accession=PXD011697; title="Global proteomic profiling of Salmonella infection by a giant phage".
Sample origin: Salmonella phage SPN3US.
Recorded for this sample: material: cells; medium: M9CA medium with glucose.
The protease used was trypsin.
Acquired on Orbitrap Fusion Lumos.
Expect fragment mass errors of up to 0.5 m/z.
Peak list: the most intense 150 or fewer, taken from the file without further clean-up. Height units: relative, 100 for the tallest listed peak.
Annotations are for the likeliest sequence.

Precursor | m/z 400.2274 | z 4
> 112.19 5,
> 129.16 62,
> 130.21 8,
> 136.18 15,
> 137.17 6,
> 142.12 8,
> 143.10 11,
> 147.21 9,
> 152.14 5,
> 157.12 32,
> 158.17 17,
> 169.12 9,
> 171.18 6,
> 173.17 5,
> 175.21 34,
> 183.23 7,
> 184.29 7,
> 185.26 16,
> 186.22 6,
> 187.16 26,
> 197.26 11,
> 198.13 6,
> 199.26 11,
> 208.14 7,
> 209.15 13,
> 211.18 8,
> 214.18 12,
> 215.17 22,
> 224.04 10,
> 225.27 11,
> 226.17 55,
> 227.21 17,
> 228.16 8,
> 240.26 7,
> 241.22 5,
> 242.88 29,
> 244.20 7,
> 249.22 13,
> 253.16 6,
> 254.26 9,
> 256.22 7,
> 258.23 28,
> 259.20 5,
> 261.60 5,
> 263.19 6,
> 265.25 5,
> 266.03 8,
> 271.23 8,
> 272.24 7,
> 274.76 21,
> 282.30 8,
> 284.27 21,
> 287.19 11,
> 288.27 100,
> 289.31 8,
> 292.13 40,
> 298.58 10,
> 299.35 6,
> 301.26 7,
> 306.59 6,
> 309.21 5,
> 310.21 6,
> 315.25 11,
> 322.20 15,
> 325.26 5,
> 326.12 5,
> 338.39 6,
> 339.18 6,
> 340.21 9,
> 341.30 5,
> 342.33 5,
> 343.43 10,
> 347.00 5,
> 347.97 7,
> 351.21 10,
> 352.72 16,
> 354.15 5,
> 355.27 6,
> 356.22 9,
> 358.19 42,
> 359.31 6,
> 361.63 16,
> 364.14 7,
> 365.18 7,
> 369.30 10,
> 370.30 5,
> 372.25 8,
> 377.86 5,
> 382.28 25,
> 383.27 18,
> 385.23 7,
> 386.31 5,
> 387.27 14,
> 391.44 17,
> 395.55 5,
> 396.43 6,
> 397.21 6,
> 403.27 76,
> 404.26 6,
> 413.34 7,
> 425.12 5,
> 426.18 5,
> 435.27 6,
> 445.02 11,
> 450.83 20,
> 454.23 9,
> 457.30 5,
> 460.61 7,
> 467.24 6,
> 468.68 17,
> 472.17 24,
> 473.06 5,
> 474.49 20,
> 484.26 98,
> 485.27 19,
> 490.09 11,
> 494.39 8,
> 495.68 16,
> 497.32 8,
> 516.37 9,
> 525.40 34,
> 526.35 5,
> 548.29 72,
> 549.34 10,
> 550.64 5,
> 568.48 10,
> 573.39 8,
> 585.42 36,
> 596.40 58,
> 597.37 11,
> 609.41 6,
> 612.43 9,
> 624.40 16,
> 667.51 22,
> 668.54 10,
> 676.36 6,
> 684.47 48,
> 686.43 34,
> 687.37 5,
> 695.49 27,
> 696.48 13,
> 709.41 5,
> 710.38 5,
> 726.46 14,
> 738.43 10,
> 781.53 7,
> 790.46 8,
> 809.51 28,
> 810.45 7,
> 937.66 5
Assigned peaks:
175.21 y_1 +R
322.20 y_2 +M[+15.9949]
226.17 y_3++ +E
548.29 y_4 +P
676.36 y_5 +K
790.46 y_6 +N
185.26 b_2 +LA
525.40 b_5 +SRP
709.41 b_7 +LA
157.12 a_2 or y_1-H2O
526.35 b_5 isotope
549.34 y_4 isotope
Best hit: LASRPLAVNKPEM[+15.9949]R - 98%
Modified residues: oxidation on M13
Formula: C68H120N22O20S
Monoisotopic mass: 1596.8770 Da
Mass error: +2.2 ppm
Share of listed intensity explained: 14%
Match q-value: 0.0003
Measured neutral mass: 1596.880 Da
Stretches of unproven order: L1-A2, S3-P5, L6-A7